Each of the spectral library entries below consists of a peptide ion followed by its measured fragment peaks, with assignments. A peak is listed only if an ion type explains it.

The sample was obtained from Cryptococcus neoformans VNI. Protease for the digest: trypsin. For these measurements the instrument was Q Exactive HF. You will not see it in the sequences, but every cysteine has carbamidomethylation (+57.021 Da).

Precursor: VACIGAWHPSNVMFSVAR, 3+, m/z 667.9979
70.066 : 4 (immonium P)
72.081 : 100 (immonium V)
86.097 : 41 (immonium L/I)
104.053 : 5 (immonium M)
110.072 : 13 (immonium H)
120.081 : 5 (immonium F)
133.043 : 56 (immonium C(cam))
143.118 : 61 (a(2))
159.092 : 4 (immonium W)
171.113 : 62 (b(2))
175.119 : 6 (y(1))
232.075 : 12 (int AC)
246.127 : 43 (int CI-CO)
246.156 : 3 (y(2))
274.121 : 14 (int CI)
303.148 : 9 (a(3))
324.145 : 8 (int WH)
331.143 : 77 (b(3))
345.158 : 4 (int ACI)
395.183 : 3 (int AWH)
402.180 : 4 (int ACIG)
416.232 : 5 (a(4))
432.255 : 8 (y(4))
444.227 : 5 (b(4))
452.203 : 19 (int GAWH)
554.285 : 4 (y(10) 2+)
579.324 : 11 (y(5))
611.295 : 3 (y(16) 3+)
613.807 : 3 (y(11)-H2O 2+)
622.812 : 5 (y(11) 2+)
710.363 : 7 (y(6))
779.883 : 20 (y(14) 2+)
836.422 : 6 (y(15) 2+)
Confidence in the match: 0.99

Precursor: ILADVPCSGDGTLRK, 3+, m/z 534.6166
60.045 : 2 (immonium S)
70.066 : 18 (immonium P)
72.081 : 34 (immonium V)
74.061 : 3 (y(1) 2+)
84.081 : 5 (immonium K-NH3)
86.097 : 100 (immonium L/I)
129.103 : 17 (y(1)-H2O)
147.113 : 6 (y(1))
157.134 : 2 (int LA-CO)
185.129 : 4 (int LA)
199.181 : 47 (a(2))
215.139 : 4 (int TL)
227.176 : 21 (b(2))
258.091 : 3 (int PC)
286.140 : 3 (int ADV)
298.213 : 2 (b(3))
300.156 : 5 (int LAD)
399.225 : 3 (int LADV)
517.173 : 3 (int PCSGD)
545.769 : 24 (y(10) 2+)
574.369 : 3 (y(5))
595.303 : 6 (y(11) 2+)
652.818 : 3 (y(12) 2+)
688.337 : 10 (y(13) 2+)
744.876 : 4 (y(14) 2+)
Confidence in the match: 0.99

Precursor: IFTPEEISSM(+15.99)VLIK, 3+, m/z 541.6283
60.045 : 5 (immonium S)
70.066 : 16 (immonium P)
72.081 : 12 (immonium V)
84.045 : 3 (immonium E-H2O)
84.081 : 2 (immonium K-NH3)
86.097 : 100 (immonium L/I)
102.055 : 10 (immonium E)
120.081 : 6 (immonium F)
129.102 : 5 (y(1)-H2O)
130.086 : 4 (y(1)-NH3)
147.113 : 11 (y(1))
173.129 : 1 (int IS-CO)
187.144 : 1 (y(3) 2+)
199.108 : 2 (int TP)
201.124 : 1 (int IS)
227.102 : 4 (int PE)
233.165 : 8 (a(2))
249.123 : 1 (int FT)
260.196 : 4 (y(2))
261.160 : 6 (b(2))
328.150 : 1 (int TPE)
356.144 : 11 (int PEE)
362.206 : 3 (b(3))
373.281 : 2 (y(3))
397.229 : 1 (y(7) 2+)
457.193 : 2 (int TPEE)
469.230 : 3 (int PEEI)
472.349 : 3 (y(4))
570.285 : 2 (b(5)-H2O)
588.302 : 2 (b(5))
619.385 : 3 (y(5))
699.332 : 4 (b(6)-H2O)
706.416 : 4 (y(6))
717.343 : 5 (b(6))
729.452 : 2 (y(7)-CH4SO)
793.447 : 8 (y(7))
Confidence in the match: 0.99